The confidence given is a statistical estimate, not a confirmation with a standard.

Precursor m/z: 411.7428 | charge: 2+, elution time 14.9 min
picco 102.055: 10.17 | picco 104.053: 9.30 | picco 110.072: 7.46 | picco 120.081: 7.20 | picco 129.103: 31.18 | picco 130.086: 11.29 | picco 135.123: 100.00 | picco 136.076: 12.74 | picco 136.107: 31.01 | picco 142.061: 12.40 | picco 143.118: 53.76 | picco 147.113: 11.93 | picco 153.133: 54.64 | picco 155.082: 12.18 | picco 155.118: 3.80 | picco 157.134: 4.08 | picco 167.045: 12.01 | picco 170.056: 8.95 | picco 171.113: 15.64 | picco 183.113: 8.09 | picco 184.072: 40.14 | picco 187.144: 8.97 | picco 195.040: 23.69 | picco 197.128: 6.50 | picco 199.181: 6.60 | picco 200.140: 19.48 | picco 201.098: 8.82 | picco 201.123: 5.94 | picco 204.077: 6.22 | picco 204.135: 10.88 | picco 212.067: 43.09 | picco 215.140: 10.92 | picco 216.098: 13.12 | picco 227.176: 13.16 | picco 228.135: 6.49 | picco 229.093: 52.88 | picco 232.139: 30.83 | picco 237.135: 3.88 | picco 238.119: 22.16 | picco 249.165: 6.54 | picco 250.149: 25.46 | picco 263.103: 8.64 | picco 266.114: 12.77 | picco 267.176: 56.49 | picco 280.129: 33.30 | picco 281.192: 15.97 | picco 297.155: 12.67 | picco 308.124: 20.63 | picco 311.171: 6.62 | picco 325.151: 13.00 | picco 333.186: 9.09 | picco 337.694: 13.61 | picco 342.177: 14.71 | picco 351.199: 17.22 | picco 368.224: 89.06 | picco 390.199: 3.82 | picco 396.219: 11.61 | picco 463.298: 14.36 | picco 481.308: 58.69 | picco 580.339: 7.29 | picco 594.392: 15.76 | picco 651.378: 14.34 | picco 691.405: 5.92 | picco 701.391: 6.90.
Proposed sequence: NNLLTNK[+6.0201]
Reliability: confident
Close rivals: none close
Modifications: a heavy SILAC label on K7
Chemical formula: C28[13C]6H61N11O12
Precursor mass error: +1.0 ppm
Backbone bonds with an ion: 5 of 6
Species: Mus musculus
Measured neutral mass: 821.471 Da
Annotated peaks:
picco 102.055: 10.17 none | picco 104.053: 9.30 none | picco 110.072: 7.46 none | picco 120.081: 7.20 none | picco 129.103: 31.18 none | picco 130.086: 11.29 none | picco 135.123: 100.00 y1-H2O+ | picco 136.076: 12.74 none | picco 136.107: 31.01 y1-NH3+ | picco 142.061: 12.40 none | picco 143.118: 53.76 none | picco 147.113: 11.93 none | picco 153.133: 54.64 y1+ | picco 155.082: 12.18 none | picco 155.118: 3.80 none | picco 157.134: 4.08 none | picco 167.045: 12.01 none | picco 170.056: 8.95 none | picco 171.113: 15.64 none | picco 183.113: 8.09 none | picco 184.072: 40.14 none | picco 187.144: 8.97 int(LT-CO) | picco 195.040: 23.69 none | picco 197.128: 6.50 int(LT-H2O) | picco 199.181: 6.60 int(LL-CO) | picco 200.140: 19.48 int(NL-CO) | picco 201.098: 8.82 a2+ | picco 201.123: 5.94 none | picco 204.077: 6.22 none | picco 204.135: 10.88 none | picco 212.067: 43.09 b2-NH3+ | picco 215.140: 10.92 int(LT) | picco 216.098: 13.12 int(TN) | picco 227.176: 13.16 int(LL) | picco 228.135: 6.49 int(NL) | picco 229.093: 52.88 b2+ | picco 232.139: 30.83 none | picco 237.135: 3.88 none | picco 238.119: 22.16 none | picco 249.165: 6.54 y2-H2O+ | picco 250.149: 25.46 y2-NH3+ | picco 263.103: 8.64 none | picco 266.114: 12.77 none | picco 267.176: 56.49 y2+ | picco 280.129: 33.30 none | picco 281.192: 15.97 none | picco 297.155: 12.67 none | picco 308.124: 20.63 none | picco 311.171: 6.62 none | picco 325.151: 13.00 b3-NH3+ | picco 333.186: 9.09 none | picco 337.694: 13.61 none | picco 342.177: 14.71 b3+ | picco 351.199: 17.22 y3-NH3+ | picco 368.224: 89.06 y3+ | picco 390.199: 3.82 none | picco 396.219: 11.61 none | picco 463.298: 14.36 y4-H2O+ | picco 481.308: 58.69 y4+ | picco 580.339: 7.29 none | picco 594.392: 15.76 y5+ | picco 651.378: 14.34 none | picco 691.405: 5.92 y6-NH3+ | picco 701.391: 6.90 none.

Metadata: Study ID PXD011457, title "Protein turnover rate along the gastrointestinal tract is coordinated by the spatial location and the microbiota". The specimen is from Mus musculus. Recorded for this sample: treatment: germ-free. The digest was prepared with trypsin. Fragmentation mode: HCD.